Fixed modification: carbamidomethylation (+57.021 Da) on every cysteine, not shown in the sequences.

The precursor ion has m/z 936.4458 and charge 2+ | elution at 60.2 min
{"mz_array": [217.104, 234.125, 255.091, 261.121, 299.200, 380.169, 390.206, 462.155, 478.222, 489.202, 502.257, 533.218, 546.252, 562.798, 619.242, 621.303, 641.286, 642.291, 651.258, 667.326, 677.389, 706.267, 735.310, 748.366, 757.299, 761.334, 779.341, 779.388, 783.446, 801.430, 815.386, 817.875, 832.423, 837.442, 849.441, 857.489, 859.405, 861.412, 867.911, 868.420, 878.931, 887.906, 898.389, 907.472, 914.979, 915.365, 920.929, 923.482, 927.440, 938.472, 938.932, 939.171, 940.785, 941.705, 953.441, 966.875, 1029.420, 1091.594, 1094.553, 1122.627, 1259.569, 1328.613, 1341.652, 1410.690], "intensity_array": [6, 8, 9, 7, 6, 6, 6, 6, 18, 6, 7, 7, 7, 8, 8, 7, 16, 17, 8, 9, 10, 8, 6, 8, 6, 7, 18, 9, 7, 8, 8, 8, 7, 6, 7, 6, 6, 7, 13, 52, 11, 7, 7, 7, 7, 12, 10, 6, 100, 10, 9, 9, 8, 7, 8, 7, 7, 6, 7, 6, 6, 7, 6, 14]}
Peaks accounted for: nothing assigned
Top hit: unassigned
Measured neutral mass: 1870.877 Da

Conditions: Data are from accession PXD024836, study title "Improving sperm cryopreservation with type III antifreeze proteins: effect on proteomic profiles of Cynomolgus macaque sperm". Conditions of this sample: organism: Macaca fascicularis; material: sperm. Digest: trypsin. The data come from timsTOF Pro.